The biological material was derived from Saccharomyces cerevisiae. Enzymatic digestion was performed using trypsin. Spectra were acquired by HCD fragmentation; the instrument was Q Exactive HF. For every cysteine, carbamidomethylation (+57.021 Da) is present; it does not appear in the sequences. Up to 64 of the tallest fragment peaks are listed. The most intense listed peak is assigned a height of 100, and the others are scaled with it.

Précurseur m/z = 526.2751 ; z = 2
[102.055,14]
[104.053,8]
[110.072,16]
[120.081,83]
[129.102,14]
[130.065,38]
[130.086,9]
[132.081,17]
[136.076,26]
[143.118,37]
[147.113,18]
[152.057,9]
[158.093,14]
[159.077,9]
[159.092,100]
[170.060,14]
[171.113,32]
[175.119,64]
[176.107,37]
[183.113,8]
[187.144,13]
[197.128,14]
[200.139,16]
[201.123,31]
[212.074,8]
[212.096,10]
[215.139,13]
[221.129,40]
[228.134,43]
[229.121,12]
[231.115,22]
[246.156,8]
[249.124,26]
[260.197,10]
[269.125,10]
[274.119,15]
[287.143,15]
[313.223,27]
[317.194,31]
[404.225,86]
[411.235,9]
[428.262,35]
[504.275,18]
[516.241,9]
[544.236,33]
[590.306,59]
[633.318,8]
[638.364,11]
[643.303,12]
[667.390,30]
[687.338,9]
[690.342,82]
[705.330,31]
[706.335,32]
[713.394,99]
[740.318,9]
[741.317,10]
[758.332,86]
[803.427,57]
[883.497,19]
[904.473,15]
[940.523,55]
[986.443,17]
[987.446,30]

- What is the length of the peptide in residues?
  9 residues in total.

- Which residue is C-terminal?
  Arginine (R).

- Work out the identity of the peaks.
  - immonium E, 102.055
- immonium F, 120.081
- y1-NH3+, 158.093
- y1+, 175.119
- a2+, 221.129
- b2-H2O+, 231.115
- b2+, 249.124
- y4+, 504.275
- y5+, 633.318
- y6+, 690.342
- y7+, 803.427
- y8+, 904.473

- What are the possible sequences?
  FTIGEVTER (0.99)

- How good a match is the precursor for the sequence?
  We calculate m/z 526.2746, so the error is +1.0 ppm.

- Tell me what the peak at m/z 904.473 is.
  The peak at m/z 904.473 is assigned to y8+, which represents the last 8 residues (TIGEVTER), charge 1+.